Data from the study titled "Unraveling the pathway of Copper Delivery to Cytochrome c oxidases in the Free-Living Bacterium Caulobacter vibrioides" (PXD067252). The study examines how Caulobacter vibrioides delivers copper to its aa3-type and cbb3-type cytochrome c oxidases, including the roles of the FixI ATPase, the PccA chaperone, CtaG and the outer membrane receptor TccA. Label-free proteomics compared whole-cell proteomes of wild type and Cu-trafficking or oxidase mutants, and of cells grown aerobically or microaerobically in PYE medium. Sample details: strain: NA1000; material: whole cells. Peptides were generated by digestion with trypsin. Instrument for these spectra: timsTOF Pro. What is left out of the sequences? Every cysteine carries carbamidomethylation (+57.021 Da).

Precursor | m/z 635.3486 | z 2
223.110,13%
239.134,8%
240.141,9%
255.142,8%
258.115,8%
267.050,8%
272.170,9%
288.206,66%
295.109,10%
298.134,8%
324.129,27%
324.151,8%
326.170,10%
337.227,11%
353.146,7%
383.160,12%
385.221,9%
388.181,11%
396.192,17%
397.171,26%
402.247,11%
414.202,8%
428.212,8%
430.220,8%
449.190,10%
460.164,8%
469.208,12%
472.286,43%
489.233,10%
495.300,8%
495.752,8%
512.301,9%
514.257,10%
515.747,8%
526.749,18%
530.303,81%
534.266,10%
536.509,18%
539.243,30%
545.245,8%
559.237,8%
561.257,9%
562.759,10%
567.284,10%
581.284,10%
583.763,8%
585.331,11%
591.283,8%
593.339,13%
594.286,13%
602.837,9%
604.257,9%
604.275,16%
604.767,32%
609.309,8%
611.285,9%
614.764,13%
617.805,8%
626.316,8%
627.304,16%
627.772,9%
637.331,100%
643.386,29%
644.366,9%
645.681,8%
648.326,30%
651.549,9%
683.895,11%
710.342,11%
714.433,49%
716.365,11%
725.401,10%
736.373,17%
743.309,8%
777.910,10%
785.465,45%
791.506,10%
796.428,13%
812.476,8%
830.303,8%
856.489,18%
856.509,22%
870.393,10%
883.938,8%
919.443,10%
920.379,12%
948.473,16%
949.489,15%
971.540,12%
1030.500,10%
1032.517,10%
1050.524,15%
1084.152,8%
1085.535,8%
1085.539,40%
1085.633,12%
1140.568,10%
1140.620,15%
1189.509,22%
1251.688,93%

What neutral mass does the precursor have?
It comes to 1268.683 Da, via (m/z − 1.00728) × 2.

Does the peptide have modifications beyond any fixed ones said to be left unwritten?
No, there is none to report.

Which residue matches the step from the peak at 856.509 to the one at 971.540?
Here the gap is 115.031, a match for aspartate (D) with its residue mass of 115.027.

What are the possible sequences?
QGLDAAALGAQVR (99%)

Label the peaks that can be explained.
402.247 y(3), 530.303 y(5), 643.386 y(6), 714.433 y(7), 785.465 y(8), 856.509 y(9), 971.540 y(10), 414.202 b(4), 627.304 b(7), 385.221 y(3)-NH3, 396.192 b(4)-H2O, 397.171 b(4)-NH3, 539.243 b(6)-NH3, 609.309 b(7)-H2O